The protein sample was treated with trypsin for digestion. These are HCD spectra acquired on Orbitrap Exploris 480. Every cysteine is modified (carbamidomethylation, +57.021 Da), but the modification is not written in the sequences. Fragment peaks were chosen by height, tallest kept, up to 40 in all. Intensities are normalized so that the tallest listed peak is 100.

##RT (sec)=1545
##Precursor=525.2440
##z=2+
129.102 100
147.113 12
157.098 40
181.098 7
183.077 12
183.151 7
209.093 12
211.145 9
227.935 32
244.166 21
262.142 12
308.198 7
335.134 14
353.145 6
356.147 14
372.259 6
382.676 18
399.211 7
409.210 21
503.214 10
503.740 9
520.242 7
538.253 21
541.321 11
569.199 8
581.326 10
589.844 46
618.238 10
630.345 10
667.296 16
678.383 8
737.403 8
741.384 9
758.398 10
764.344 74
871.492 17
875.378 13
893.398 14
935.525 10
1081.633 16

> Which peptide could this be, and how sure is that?
GVEPEEFDK
Confidence: almost certain
Alternative assignments: n/a

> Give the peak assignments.
129.102,a2
147.113,y1
157.098,b2
262.142,y2
356.147,internal EPE
382.676,y6++
409.210,y3
503.214,internal PEEF
520.242,y4-H2O
538.253,y4
667.296,y5
764.344,y6
875.378,y7-H2O
893.398,y7

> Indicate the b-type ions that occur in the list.
b2.